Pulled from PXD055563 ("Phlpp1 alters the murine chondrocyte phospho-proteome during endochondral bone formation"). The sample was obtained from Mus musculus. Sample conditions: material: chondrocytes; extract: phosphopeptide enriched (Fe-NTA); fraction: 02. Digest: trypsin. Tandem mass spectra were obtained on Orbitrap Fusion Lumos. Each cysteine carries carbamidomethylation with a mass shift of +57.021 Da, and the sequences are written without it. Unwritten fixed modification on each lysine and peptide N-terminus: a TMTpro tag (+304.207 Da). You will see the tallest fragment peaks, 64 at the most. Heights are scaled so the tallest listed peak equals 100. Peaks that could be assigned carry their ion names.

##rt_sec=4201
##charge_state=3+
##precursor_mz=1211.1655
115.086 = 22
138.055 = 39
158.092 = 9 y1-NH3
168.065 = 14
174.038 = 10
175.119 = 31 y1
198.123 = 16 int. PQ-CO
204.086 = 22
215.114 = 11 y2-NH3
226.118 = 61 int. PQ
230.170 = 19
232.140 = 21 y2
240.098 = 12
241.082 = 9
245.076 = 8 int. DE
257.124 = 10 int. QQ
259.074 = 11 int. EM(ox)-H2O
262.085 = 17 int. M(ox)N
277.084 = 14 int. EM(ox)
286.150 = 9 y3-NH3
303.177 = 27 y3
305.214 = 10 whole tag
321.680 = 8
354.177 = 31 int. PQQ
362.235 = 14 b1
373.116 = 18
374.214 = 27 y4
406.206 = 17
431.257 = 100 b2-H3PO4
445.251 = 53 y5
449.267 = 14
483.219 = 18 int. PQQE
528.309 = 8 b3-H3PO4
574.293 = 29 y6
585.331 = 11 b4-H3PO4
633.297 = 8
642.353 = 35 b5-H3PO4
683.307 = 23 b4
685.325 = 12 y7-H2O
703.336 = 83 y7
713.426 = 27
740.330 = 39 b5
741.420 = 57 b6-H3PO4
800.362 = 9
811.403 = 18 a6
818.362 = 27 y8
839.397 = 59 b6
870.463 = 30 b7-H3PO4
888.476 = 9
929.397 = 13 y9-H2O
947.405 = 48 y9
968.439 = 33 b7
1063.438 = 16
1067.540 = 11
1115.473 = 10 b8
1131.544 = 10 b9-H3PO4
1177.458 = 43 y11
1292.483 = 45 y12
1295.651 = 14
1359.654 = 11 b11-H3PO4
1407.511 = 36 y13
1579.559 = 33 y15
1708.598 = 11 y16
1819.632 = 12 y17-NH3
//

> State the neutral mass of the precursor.
A neutral mass of 3630.475 Da follows from (m/z − 1.00728) × 3.

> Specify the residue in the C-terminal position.
Arginine [R].

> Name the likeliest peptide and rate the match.
1) GS(ph)PGGVEM(ox)NVELPQQEGDDDDDEDEEAAAGR 99%

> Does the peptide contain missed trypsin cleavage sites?
No.